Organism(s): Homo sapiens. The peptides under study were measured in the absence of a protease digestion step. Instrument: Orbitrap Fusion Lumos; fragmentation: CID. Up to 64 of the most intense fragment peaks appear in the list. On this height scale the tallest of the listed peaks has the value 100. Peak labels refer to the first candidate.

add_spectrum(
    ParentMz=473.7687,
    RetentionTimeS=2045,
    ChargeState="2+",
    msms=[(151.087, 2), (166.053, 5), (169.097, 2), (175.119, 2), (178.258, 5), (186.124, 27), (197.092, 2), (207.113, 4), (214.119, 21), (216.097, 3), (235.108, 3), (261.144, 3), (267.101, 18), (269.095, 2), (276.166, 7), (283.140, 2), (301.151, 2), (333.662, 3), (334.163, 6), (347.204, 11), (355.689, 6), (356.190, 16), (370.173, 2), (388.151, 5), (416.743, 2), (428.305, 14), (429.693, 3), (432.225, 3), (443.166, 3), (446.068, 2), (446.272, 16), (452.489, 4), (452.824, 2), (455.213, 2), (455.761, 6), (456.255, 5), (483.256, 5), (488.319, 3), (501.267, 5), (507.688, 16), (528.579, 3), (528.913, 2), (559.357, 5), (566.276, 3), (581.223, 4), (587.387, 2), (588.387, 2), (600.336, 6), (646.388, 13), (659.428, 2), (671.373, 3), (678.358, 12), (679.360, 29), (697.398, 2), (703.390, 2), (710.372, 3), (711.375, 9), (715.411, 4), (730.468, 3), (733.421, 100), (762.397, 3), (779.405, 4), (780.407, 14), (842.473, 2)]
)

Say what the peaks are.
175.119  y1
276.166  y2
347.204  y3
446.272  y4
559.357  y5
646.388  y6
733.421  y7
214.119  b2
301.151  b3
501.267  b5
600.336  b6
671.373  b7
715.411  y7-H2O
197.092  b2-NH3
283.140  b3-H2O
370.173  b4-H2O
483.256  b5-H2O
186.124  a2

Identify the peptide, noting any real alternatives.
NVSSLVATR
ID confidence: secure

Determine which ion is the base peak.
For m/z 733.421, the assignment is y7: the last 7 residues (SSLVATR), charge 1+.

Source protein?
Adenomatous polyposis coli protein 2 (APC2, O95996), residues 606 to 614.

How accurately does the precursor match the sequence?
-1.6 ppm, based on a calculated m/z of 473.7694.